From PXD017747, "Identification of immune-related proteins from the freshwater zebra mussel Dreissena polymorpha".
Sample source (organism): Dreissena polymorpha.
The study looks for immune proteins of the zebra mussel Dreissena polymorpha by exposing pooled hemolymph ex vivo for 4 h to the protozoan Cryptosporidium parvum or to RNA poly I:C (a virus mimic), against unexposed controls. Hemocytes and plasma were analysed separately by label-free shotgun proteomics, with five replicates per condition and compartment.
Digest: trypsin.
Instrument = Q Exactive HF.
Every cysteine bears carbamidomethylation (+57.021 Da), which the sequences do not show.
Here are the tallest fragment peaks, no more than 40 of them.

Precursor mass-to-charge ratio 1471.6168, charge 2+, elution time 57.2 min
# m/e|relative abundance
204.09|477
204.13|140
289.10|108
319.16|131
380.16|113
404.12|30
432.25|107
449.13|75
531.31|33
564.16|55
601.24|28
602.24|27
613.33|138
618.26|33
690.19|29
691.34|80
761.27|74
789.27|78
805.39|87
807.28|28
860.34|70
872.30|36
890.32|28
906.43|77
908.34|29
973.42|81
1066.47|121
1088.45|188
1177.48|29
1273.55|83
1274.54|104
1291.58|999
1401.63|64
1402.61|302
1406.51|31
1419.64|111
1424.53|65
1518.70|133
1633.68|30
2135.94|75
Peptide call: CQCDGSVTCENIVQPQCTNCVIDGK
Probability correct: 99%
Error: +2.0 ppm; Share of listed intensity explained: 74%; Backbone bonds with an ion: 16 of 24; Protein: Uncharacterized protein (DPMN_031324, A0A9D4RH80); Residues: 1241-1265; Protein's organism: Dreissena polymorpha
Peak labels: y11 1291.58, y12-NH3 1402.61, y2 204.13, y13 1518.70, y3 319.16, y9 1066.47, y12 1419.64, b2 289.10, y4 432.25, y11-NH3 1274.54, y7 805.39, y11-H2O 1273.55, y6 691.34, b7-H2O 789.27, y8 906.43, b3 449.13, y18 2135.94, int PQCTNC 761.27, b12 1424.53, y12-H2O 1401.63, b4 564.16, y5 531.31, b12-H2O 1406.51, int QCD 404.12, b6-H2O 690.19, y10-NH3 1177.48, b8 908.34, b8-H2O 890.32, int PQCTN 601.24, b7 807.28